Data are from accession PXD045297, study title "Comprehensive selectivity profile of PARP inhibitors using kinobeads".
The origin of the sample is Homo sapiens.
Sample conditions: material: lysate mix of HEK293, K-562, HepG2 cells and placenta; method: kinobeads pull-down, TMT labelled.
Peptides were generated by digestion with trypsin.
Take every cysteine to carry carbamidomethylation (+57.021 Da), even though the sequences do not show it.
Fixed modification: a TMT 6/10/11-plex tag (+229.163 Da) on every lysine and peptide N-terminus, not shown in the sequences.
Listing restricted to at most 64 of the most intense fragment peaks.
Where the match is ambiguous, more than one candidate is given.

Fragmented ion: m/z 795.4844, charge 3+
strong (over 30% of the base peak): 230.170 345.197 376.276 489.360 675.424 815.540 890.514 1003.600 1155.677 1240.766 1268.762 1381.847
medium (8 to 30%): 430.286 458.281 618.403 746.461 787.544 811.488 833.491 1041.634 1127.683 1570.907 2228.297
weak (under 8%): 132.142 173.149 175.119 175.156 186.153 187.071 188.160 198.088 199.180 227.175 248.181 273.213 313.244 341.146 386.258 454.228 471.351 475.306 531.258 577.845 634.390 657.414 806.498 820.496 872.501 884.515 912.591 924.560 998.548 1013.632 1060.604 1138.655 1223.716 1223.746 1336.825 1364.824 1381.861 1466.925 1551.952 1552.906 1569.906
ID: DIKPENLLLGSAGELK 0.99
Precursor error: +0.8 ppm; Protein's organism: Homo sapiens; Observed mass: 2383.431 Da
Explained peaks: 1155.677 [b6] | 230.170 [tag ion] | 1268.762 [b7] | 890.514 [y7] | 376.276 [y1] | 1240.766 [a7] | 489.360 [y2] | 675.424 [y4] | 815.540 [b3] | 1381.847 [b8] | 1003.600 [y8] | 345.197 [b1] | 746.461 [y5] | 1041.634 [b5] | 833.491 [y6] | 1127.683 [a6] | 787.544 [a3] | 458.281 [b2] | 618.403 [y3] | 430.286 [a2] | 811.488 [b11-NH3^2] | 1551.952 [b10] | 341.146 [PEN internal] | 471.351 [y2-H2O] | 657.414 [y4-H2O] | 872.501 [y7-H2O] | 199.180 [LL-CO internal] | 1569.906 [y13] | 454.228 [PENL internal] | 187.071 [GE internal] | 227.175 [LL internal] | 1364.824 [b8-NH3] | 912.591 [b4] | 1138.655 [b6-NH3]